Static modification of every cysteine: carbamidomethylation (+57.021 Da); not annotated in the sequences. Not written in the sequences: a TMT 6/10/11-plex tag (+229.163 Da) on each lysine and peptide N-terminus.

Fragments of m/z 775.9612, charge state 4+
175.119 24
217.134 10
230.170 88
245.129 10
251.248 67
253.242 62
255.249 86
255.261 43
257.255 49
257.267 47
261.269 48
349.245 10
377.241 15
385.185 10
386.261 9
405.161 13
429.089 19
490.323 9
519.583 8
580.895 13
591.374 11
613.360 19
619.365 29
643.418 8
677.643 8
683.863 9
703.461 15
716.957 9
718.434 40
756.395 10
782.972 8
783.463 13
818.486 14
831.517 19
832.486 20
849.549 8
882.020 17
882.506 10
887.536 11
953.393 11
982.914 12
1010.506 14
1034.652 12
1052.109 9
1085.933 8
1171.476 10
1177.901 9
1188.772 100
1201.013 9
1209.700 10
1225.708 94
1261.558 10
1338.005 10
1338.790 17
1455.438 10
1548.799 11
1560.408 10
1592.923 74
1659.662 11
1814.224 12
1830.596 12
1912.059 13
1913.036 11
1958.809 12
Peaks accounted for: y1+ at 175.119, tag ion at 230.170, a1+ at 349.245, b1+ at 377.241, internal PFC at 405.161, b2+ at 490.323, a3+ at 591.374, y8++ at 613.360, b3+ at 619.365, b7++ at 643.418, b8++ at 716.957, b4+ at 718.434, b5+ at 831.517, b10++ at 832.486, b11++ at 882.020, b6+ at 1188.772, y8+ at 1225.708, y9+ at 1338.790, b9+ at 1592.923, y14+ at 1913.036
Candidate: FLEVIKPFCAVLPEIQKPER (99%)
Chemical formula: C137[13C]12H241N30[15N]3O35S
Error: +1.0 ppm
Cleavages seen: 13 of 19
Stretches of unproven order: P13-E19

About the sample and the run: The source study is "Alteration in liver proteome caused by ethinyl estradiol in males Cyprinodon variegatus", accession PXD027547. The sample comes from Cyprinodon variegatus. enzyme=trypsin. Spectra were acquired on LTQ Orbitrap Elite.